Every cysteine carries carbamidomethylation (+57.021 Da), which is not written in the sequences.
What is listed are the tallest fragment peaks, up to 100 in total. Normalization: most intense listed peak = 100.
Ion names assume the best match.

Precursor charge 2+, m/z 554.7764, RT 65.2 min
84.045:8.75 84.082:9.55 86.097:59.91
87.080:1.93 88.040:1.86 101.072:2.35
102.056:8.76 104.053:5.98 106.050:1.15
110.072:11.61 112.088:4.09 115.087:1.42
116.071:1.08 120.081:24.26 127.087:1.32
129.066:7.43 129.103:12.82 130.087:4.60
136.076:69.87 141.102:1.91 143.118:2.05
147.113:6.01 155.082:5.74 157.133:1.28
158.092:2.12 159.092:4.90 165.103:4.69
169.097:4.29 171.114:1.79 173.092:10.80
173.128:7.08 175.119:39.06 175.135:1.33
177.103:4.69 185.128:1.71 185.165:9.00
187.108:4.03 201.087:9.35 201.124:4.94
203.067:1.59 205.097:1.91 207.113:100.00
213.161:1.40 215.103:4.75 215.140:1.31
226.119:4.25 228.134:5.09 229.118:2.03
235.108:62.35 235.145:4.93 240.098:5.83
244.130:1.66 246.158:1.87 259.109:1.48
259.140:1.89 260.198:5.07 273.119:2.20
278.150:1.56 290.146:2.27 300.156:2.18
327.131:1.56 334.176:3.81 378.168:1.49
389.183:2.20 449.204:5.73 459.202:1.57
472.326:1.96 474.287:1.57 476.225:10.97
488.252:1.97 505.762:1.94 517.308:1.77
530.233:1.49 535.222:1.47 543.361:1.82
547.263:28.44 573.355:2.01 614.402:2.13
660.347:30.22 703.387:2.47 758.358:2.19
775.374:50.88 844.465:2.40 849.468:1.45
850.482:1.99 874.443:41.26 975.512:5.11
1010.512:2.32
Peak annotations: 175.119 is y1+; 290.146 is y2+; 476.225 is y3+; 547.263 is y4+; 660.347 is y5+; 775.374 is y6+; 874.443 is y7+; 235.108 is b2+; 334.176 is b3+; 449.204 is b4+; 158.092 is y1-NH3+; 273.119 is y2-NH3+; 459.202 is y3-NH3+; 530.233 is y4-NH3+; 207.113 is a2+; 157.133 is internal IA-CO; 185.128 is internal IA; 187.108 is internal VD-CO; 201.124 is internal DI-CO; 215.103 is internal VD; 229.118 is internal DI; 300.156 is internal DIA; 378.168 is internal YVD; 86.097 is imm(L/I); 88.040 is imm(D); 112.088 is imm(R-NH3); 136.076 is imm(Y); 159.092 is imm(W)
What it could be: {"AYVDIAWDR": "very strong, 99%"}
Modifications: none
Share of listed intensity explained: 69%
Bonds covered: 7 of 8
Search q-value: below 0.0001
From protein: Methyltransferase (Pden_3838, A1B8R0)
Position in protein: 280-288
Neutral mass: 1107.538 Da
Residues whose order the peaks leave open: A1-Y2

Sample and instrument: Organism(s): Paracoccus denitrificans PD1222. Sample conditions: strain: PD1222; material: cells; time: mid-exponential phase; extract: SDS lysate, tryptic peptides (SP3). The digestion used trypsin. What were the spectra measured on? Q Exactive.